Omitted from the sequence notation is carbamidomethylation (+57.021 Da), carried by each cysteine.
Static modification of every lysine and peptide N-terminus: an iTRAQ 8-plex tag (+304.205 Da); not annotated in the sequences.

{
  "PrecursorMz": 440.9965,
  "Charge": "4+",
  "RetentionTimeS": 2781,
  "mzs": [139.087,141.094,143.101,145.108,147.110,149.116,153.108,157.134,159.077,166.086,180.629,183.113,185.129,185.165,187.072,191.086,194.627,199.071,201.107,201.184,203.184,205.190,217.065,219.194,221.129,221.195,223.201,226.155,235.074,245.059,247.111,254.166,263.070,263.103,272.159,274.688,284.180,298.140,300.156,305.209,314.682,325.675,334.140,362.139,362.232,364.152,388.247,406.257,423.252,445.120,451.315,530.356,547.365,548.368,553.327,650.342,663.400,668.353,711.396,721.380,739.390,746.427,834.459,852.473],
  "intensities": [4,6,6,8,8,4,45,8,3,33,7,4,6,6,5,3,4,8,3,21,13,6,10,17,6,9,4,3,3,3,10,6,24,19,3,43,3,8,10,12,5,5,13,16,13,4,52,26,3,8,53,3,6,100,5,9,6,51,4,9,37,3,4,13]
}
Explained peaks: 548.368 (y2), 451.315 (y1), 668.353 (b3), 274.688 (y2++), 739.390 (b4), 406.257 (b1), 263.070 (internal M[Oxidation]D), 263.103 (internal FD), 362.139 (internal VM[Oxidation]D), 852.473 (b5), 334.140 (internal FDA), 305.209 (intact tag), 300.156 (internal DAI), 247.111 (internal VM[Oxidation]), 721.380 (b4-H2O), 650.342 (b3-H2O), 157.134 (internal AI-CO), 663.400 (y3), 185.129 (internal AI), 553.327 (b2), 187.072 (internal DA), 834.459 (b5-H2O), 711.396 (a4), 159.077 (internal DA-CO), 530.356 (y2-H2O), 235.074 (internal M[Oxidation]D-CO), 746.427 (y4-CH4SO)
What it could be:
* TFDAIVM[Oxidation]DPK (0.99)
Calculated monoisotopic mass: 1759.9640 Da; Explained intensity: 58%; Bond coverage: 8 of 9; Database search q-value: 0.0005; Source protein: Protein disulfide-isomerase A4 (Pdia4, P38659); Residues: 532-541

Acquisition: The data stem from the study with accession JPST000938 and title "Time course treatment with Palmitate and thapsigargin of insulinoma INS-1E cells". Derived from Rattus rattus. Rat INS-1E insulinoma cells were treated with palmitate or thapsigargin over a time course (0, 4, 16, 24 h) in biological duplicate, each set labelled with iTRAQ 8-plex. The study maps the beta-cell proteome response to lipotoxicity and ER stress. The proteins had been digested by trypsin. Recorded with HCD fragmentation (instrument: LTQ Orbitrap Velos).